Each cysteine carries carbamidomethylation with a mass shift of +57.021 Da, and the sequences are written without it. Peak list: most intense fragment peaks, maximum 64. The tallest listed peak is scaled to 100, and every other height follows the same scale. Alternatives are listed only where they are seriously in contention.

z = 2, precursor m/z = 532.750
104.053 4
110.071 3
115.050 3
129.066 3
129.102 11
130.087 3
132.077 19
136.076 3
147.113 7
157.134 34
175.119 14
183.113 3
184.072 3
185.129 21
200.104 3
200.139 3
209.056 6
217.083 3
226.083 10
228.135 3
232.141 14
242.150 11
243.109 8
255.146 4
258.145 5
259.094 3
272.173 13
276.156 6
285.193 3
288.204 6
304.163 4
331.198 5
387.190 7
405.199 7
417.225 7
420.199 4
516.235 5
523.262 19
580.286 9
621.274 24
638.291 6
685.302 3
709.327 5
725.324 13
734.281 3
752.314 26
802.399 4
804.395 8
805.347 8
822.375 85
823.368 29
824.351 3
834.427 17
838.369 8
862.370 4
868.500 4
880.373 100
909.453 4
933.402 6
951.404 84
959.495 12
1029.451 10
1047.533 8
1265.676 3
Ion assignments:
mz,ion
147.113,y1
276.156,y2
405.199,y3
621.274,y5
752.314,y6
880.373,y8
951.404,y9
185.129,b2
242.150,b3
129.102,y1-H2O
130.087,y1-NH3
258.145,y2-H2O
387.190,y3-H2O
516.235,y4-H2O
805.347,y7-H2O
862.370,y8-H2O
933.402,y9-H2O
157.134,a2
129.066,int. AG
200.104,int. AGA
217.083,int. SE
259.094,int. EE
104.053,Imm-M
Sequence: IAGAMSEEEK, 99%
PTMs: none
Calculated mass: 1063.4856 Da
Bond coverage: 8 of 9
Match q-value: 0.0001
From protein: DhaK domain-containing protein (g.24689, A0A1B6G9A8)
Position in protein: 213-222

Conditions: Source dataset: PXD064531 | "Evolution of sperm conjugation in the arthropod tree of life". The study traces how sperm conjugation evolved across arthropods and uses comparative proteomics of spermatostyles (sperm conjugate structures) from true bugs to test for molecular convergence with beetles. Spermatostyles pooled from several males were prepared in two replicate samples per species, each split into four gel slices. Recorded for this sample: organism: Cuerna striata; material: spermatostyles (pooled from several males); extract: SDS-PAGE gel slice, in-gel tryptic digest; fraction: gel slice 2. Protease: trypsin. Acquisition was done on Orbitrap Fusion Lumos.